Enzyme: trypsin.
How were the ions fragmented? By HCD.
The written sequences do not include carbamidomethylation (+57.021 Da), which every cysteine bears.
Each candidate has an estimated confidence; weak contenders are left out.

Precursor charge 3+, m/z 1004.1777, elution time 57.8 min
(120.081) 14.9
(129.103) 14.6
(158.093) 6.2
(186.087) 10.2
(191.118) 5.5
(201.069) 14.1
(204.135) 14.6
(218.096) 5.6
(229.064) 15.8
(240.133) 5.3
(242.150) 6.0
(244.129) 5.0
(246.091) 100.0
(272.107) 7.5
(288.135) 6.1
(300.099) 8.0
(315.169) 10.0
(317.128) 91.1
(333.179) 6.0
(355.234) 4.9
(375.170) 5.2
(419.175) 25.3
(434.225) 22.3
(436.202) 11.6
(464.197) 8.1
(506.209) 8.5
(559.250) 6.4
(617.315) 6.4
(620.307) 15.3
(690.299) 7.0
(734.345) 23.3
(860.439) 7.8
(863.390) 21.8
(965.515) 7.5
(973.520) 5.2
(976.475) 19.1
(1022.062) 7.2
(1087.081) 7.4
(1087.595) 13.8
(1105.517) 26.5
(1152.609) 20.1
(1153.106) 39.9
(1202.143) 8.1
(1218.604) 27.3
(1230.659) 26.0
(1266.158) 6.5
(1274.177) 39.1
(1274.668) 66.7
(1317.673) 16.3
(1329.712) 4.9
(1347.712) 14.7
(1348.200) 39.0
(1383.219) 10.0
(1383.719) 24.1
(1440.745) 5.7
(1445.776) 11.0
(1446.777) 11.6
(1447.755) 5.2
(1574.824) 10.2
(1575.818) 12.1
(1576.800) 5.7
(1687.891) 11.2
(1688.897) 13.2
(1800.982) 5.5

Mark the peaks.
[(120.08, "immonium F"), (129.10, "y1-H2O"), (158.09, "int(NA-CO)"), (186.09, "int(NA)"), (204.14, "y2"), (218.10, "a2"), (229.06, "b2-NH3"), (242.15, "int(LQ)"), (244.13, "int(SGV)"), (246.09, "b2"), (288.14, "int(WT)"), (300.10, "b3-NH3"), (315.17, "y3-H2O"), (317.13, "b3"), (333.18, "y3"), (355.23, "int(LQL)"), (375.17, "int(SGVM)"), (434.23, "y4"), (436.20, "a4"), (464.20, "b4"), (620.31, "y5"), (690.30, "b7-NH3"), (734.35, "y6"), (863.39, "y7"), (976.48, "y8"), (1087.08, "y18²⁺"), (1105.52, "y9"), (1152.61, "y19²⁺"), (1153.11, "y19²⁺ isotope"), (1202.14, "y20²⁺"), (1218.60, "y10"), (1230.66, "y21²⁺"), (1274.18, "y22²⁺"), (1274.67, "y22²⁺ isotope"), (1317.67, "y11"), (1347.71, "y23²⁺"), (1383.22, "y24²⁺"), (1383.72, "y24²⁺ isotope"), (1445.78, "y12"), (1446.78, "y12 isotope"), (1574.82, "y13"), (1575.82, "y13 isotope"), (1687.89, "y14"), (1688.90, "y14 isotope"), (1800.98, "y15")]

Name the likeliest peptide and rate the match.
MNAFSGVMMLQLLEKVIELENWTEGK
Probability: 0.99

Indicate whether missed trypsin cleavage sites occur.
1 found, after K15.

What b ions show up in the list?
b2, b3 and b4.

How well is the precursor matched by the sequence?
The theoretical value, m/z 1004.1744, yields a relative error of +3.3 ppm.

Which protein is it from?
Ethylmalonyl-CoA decarboxylase (ECHDC1, Q9NTX5), residues 75 to 100.